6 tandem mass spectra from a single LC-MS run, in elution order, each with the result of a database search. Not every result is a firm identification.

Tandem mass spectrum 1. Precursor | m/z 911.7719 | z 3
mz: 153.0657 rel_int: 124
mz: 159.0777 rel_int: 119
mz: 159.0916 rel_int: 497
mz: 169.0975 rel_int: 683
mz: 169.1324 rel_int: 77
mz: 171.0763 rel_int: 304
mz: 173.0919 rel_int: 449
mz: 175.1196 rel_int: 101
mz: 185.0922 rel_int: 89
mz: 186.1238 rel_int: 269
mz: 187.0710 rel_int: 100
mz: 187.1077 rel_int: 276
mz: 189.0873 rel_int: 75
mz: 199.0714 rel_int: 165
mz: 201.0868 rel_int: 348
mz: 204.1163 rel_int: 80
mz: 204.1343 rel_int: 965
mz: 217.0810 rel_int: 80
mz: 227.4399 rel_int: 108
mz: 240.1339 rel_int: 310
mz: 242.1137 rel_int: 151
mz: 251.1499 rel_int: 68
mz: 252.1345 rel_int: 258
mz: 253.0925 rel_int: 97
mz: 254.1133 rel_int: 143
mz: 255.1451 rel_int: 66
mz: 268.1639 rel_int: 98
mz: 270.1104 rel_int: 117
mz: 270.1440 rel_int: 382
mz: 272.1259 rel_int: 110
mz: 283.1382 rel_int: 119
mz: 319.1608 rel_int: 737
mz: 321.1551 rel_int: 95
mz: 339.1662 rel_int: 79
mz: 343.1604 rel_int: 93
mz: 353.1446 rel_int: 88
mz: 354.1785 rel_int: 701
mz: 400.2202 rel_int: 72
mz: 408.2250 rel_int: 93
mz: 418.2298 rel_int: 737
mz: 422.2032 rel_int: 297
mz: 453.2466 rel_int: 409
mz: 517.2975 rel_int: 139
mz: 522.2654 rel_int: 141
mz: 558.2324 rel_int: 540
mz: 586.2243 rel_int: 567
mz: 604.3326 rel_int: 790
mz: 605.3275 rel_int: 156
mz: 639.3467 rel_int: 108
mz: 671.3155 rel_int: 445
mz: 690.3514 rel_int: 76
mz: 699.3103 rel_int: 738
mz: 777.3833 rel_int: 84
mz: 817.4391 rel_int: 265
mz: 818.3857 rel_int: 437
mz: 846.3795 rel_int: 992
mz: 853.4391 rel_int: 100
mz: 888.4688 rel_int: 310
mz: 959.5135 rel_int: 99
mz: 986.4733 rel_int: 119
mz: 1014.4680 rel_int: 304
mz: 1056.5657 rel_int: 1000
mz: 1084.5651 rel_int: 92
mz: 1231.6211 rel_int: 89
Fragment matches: 204.1343: y2, 319.1608: y3, 418.2298: y4, 517.2975: y5, 604.3326: y6, 817.4391: y8, 888.4688: y9, 959.5135: y10, 1056.5657: y11, 187.0710: b2, 586.2243: b5, 699.3103: b6, 846.3795: b7, 1014.4680: b9, 186.1238: y2-H2O, 187.1077: y2-NH3, 400.2202: y4-H2O, 159.0777: a2, 558.2324: a5, 671.3155: a6, 818.3857: a7, 986.4733: a9, 169.0975: internal-PA, 171.0763: internal-TS-H2O, 173.0919: internal-AT, 185.0922: internal-SP, 189.0873: internal-TS, 199.0714: internal-ES-H2O, 201.0868: internal-AE, 217.0810: internal-ES, 240.1339: internal-PAA, 251.1499: internal-HI, 252.1345: internal-PAT-H2O, 254.1133: internal-SSP-H2O, 270.1440: internal-PAT, 272.1259: internal-SSP, 343.1604: internal-SSPA, 354.1785: internal-PAAN, 453.2466: internal-PAANV
Top hit: DAS[Formyl]FHIFPATSTAESSPAANVSVVDGK
P(correct): 35%
Close rivals: [Formyl]-DASFHIFPATSTAESSPAANVSVVDGK (35%)
The fragments leave the site open.

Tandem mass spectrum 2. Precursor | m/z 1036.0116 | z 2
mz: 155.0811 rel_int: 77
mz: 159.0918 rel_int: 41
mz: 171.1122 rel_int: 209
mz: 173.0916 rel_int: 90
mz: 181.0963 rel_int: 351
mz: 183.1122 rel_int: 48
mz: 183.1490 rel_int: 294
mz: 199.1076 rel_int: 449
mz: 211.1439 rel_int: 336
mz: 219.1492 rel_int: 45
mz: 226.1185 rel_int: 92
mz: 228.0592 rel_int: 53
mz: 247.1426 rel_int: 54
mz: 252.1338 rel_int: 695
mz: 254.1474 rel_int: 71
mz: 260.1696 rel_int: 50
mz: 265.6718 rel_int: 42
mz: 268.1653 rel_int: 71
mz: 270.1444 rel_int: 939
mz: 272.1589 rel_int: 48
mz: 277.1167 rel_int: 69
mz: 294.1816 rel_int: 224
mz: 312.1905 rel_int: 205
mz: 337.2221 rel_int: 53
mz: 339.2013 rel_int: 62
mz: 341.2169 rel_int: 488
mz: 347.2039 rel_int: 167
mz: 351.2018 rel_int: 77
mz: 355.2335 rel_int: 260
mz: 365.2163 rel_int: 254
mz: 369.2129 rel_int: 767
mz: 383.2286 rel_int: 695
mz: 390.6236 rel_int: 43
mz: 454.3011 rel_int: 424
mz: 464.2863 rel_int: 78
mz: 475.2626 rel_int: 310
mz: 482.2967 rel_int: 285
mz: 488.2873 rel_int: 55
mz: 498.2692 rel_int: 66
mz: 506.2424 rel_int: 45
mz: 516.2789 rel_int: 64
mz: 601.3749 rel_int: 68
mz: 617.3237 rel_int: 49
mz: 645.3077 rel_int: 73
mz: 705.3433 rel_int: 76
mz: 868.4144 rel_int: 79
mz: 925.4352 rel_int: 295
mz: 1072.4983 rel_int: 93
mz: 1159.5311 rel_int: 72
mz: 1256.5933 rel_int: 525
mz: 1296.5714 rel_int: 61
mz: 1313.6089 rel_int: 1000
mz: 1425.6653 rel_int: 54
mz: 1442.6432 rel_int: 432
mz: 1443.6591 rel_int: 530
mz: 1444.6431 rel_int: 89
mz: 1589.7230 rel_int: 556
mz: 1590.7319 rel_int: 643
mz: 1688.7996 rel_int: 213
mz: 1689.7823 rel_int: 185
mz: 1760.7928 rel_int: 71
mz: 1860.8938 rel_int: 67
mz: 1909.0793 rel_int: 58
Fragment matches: 260.1696: y2, 347.2039: y3, 475.2626: y4, 705.3433: y6, 868.4144: y7, 925.4352: y8, 1072.4983: y9, 1159.5311: y10, 1256.5933: y11, 1313.6089: y12, 1442.6432: y13, 1589.7230: y14, 1688.7996: y15, 1860.8938: y17, 211.1439: b2, 312.1905: b3, 383.2286: b4, 482.2967: b5, 1296.5714: y12-NH3, 294.1816: b3-H2O, 365.2163: b4-H2O, 464.2863: b5-H2O, 183.1490: a2, 355.2335: a4, 454.3011: a5, 155.0811: internal-GP, 171.1122: internal-AV, 173.0916: internal-TA, 181.0963: internal-PT-H2O, 199.1076: internal-PT, 219.1492: internal-VF-CO, 247.1426: internal-VF, 252.1338: internal-PTA-H2O, 254.1474: internal-TAV-H2O, 270.1444: internal-PTA, 272.1589: internal-TAV, 277.1167: internal-FE, 369.2129: internal-PTAV, 516.2789: internal-PTAVF, 1443.6591: y13 13C, 1590.7319: y14 13C
Top hit: LPTAVFEGPSFGYTEQSAR[Methyl]
P(correct): 85%
Formula: C94H139N23O30 | Theoretical neutral mass: 2070.0058 Da | Backbone bonds with an ion: 15 of 18 | Source protein: Dystrobrevin alpha (Dtna, Q9D2N4) | Protein's organism: Mus musculus

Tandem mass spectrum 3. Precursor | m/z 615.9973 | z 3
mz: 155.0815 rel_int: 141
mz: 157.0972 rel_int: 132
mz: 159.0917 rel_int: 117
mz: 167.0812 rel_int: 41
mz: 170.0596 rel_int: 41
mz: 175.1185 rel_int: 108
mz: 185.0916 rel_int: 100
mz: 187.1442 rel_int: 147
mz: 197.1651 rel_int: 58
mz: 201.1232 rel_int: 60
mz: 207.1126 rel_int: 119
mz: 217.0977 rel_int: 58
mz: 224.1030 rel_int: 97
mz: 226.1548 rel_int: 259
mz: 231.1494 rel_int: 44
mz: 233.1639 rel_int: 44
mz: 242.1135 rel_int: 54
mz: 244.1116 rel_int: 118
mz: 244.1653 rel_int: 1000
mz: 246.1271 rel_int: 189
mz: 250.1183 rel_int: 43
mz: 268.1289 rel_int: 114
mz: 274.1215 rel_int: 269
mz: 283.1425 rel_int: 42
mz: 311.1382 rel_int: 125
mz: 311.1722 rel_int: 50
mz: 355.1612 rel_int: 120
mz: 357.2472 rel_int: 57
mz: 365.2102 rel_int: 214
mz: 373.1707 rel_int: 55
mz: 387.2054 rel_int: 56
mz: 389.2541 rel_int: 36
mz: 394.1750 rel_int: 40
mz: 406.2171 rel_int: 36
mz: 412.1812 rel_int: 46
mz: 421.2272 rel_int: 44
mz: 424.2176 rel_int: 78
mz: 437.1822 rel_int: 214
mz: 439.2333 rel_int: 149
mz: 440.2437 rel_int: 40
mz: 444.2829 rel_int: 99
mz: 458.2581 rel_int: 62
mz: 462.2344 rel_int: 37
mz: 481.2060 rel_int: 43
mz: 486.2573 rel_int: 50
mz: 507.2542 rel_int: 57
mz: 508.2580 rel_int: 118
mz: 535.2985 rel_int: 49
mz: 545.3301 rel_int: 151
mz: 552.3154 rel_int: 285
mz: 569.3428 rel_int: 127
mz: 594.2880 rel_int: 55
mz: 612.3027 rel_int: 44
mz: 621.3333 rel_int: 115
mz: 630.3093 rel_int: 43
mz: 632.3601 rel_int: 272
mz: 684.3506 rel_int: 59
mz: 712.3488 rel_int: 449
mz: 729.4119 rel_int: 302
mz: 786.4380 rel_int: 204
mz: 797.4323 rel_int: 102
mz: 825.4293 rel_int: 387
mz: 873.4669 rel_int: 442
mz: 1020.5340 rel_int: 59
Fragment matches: 244.1653: y2, 357.2472: y3, 444.2829: y4, 545.3301: y5, 632.3601: y6, 729.4119: y7, 365.2102: y7++, 786.4380: y8, 873.4669: y9, 1020.5340: y10, 439.2333: b3, 552.3154: b4, 712.3488: b5, 825.4293: b6, 226.1548: y2-H2O, 421.2272: b3-H2O, 684.3506: a5, 797.4323: a6, 155.0815: internal-GP, 157.0972: internal-PS-CO, 167.0812: internal-PS-H2O, 185.0916: internal-PS, 201.1232: internal-SL, 224.1030: internal-SGP-H2O, 242.1135: internal-SGP, 246.1271: internal-LC[Carbamidomethyl]-CO, 274.1215: internal-LC[Carbamidomethyl], 283.1425: internal-FY-CO, 311.1382: internal-FY, 373.1707: internal-PSTS, 387.2054: internal-LC[Carbamidomethyl]L, 437.1822: internal-YLC[Carbamidomethyl], 486.2573: internal-PSTSL
Top hit: KFYLC[Carbamidomethyl]LFSGPSTSLPK with an M+1 precursor
P(correct): 99%
Formula: C87H133N19O23S | Theoretical neutral mass: 1843.9542 Da | Backbone bonds with an ion: 12 of 15 | Source protein: 18S rRNA (guanine-N(7))-methyltransferase (Bud23, Q9CY21) | Protein's organism: Mus musculus

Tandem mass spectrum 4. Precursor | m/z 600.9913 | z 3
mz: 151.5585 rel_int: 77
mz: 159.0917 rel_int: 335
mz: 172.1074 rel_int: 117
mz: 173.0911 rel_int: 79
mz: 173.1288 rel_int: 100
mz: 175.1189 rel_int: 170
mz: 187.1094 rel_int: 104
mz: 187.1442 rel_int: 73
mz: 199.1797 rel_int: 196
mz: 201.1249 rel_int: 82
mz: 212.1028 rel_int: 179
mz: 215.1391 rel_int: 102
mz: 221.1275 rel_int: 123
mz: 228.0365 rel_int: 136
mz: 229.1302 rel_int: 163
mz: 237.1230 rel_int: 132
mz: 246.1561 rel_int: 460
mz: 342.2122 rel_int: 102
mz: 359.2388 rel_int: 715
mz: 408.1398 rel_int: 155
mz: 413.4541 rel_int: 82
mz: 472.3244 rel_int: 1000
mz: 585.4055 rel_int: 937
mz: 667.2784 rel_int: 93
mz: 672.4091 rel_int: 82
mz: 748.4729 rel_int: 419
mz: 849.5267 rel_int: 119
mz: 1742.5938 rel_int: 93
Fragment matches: 246.1561: y2, 359.2388: y3, 472.3244: y4, 585.4055: y5, 748.4729: y6, 849.5267: y7, 212.1028: b3++, 667.2784: b5, 172.1074: y1-NH3, 229.1302: y2-NH3, 342.2122: y3-NH3, 173.0911: internal-TA, 187.1442: internal-IT-CO, 215.1391: internal-IT, 408.1398: internal-YDE
Top hit: MKYDEITATYLLLGR[Methyl]
P(correct): 75%

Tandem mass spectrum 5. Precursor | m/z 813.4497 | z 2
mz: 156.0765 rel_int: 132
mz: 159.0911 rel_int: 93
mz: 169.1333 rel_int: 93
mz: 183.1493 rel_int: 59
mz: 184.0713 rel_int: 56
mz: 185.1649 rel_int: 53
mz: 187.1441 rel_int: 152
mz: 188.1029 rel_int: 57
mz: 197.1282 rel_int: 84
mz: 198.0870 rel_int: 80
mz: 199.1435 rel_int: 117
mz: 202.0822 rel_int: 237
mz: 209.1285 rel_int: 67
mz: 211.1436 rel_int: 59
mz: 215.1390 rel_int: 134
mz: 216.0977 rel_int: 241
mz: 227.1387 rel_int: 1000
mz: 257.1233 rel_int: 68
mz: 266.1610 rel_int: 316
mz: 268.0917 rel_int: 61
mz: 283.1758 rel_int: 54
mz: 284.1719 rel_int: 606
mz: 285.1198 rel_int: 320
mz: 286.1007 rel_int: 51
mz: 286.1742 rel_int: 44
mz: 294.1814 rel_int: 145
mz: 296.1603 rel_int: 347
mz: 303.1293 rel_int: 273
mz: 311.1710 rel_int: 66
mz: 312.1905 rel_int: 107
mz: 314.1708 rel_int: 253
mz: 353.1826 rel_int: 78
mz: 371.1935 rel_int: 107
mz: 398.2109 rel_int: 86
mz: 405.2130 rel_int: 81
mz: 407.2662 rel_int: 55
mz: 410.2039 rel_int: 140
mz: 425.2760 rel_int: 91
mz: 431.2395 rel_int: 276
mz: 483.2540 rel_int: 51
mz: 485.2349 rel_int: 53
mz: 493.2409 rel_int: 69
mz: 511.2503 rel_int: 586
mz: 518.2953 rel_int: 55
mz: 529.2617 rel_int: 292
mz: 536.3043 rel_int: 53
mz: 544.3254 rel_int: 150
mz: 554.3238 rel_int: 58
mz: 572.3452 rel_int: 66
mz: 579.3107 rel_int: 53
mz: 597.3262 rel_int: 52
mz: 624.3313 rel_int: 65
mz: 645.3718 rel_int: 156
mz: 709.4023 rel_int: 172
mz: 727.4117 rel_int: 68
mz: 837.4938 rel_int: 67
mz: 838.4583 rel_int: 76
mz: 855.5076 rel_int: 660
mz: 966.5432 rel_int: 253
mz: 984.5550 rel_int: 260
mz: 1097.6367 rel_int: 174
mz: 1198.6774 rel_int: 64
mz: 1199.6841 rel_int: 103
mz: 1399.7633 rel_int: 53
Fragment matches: 284.1719: y2, 431.2395: y3, 544.3254: y4, 645.3718: y5, 855.5076: y7, 984.5550: y8, 1097.6367: y9, 1198.6774: y10, 1399.7633: y12, 227.1387: b2, 314.1708: b3, 529.2617: b5, 266.1610: y2-H2O, 837.4938: y7-H2O, 966.5432: y8-H2O, 209.1285: b2-H2O, 296.1603: b3-H2O, 410.2039: b4-H2O, 511.2503: b5-H2O, 624.3313: b6-H2O, 199.1435: a2, 286.1742: a3, 183.1493: internal-PL-CO, 184.0713: internal-SN-H2O, 187.1441: internal-TI-CO, 188.1029: internal-NT-CO, 197.1282: internal-TI-H2O, 198.0870: internal-NT-H2O, 202.0822: internal-SN, 211.1436: internal-PL, 215.1390: internal-TI, 216.0977: internal-NT, 285.1198: internal-SNT-H2O, 294.1814: internal-PLT-H2O, 303.1293: internal-SNT, 312.1905: internal-PLT, 425.2760: internal-PLTL, 572.3452: internal-PLTLF, 709.4023: internal-PLTLFH
Top hit: [Formyl]-VVSNTIEPLTLFHK
P(correct): 90%
Formula: C75H120N18O22 | Theoretical neutral mass: 1624.8825 Da | Backbone bonds with an ion: 10 of 13 | Source protein: Microtubule-associated protein 1A (Map1a, Q9QYR6) | Protein's organism: Mus musculus

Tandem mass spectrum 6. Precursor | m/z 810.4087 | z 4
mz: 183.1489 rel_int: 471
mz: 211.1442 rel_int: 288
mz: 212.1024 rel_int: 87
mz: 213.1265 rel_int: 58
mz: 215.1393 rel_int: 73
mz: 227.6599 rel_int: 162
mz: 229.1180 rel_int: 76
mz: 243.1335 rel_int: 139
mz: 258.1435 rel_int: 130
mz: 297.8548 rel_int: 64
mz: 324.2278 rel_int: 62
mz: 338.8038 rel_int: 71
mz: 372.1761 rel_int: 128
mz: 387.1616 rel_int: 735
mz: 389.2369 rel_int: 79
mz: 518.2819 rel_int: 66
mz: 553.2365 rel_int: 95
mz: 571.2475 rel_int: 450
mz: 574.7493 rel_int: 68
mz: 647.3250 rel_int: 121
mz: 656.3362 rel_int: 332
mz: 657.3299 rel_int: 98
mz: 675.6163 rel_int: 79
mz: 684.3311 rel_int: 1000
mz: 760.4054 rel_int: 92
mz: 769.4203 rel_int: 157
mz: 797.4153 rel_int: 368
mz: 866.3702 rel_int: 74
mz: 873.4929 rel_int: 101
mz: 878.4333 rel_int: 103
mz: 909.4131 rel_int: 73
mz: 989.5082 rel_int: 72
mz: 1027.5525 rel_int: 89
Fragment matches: 389.2369: y3, 518.2819: y4, 647.3250: y5, 760.4054: y6, 873.4929: y7, 387.1616: b3, 571.2475: b5, 684.3311: b6, 797.4153: b7, 258.1435: y2-H2O, 553.2365: b5-H2O, 656.3362: a6, 769.4203: a7, 183.1489: internal-IP-CO, 211.1442: internal-IP, 215.1393: internal-LE-CO, 229.1180: internal-DI, 243.1335: internal-LE, 324.2278: internal-IIP, 372.1761: internal-LEE
Top hit: RDDPSIIPILYDHEHATFEDILEEIEK with an M+1 precursor
P(correct): 90%
Formula: C145H221N35O49 | Theoretical neutral mass: 3236.5877 Da | Backbone bonds with an ion: 9 of 26 | Source protein: NMDA receptor synaptonuclear signaling and neuronal migration factor (Nsmf, Q99NF2) | Protein's organism: Mus musculus

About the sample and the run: Sampled organism(s): Mus musculus. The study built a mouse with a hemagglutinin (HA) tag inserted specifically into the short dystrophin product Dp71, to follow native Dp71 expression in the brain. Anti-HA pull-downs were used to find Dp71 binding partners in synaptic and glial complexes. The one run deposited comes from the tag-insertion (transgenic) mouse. enzyme=trypsin. Tandem mass spectra were obtained on Q Exactive by means of HCD fragmentation.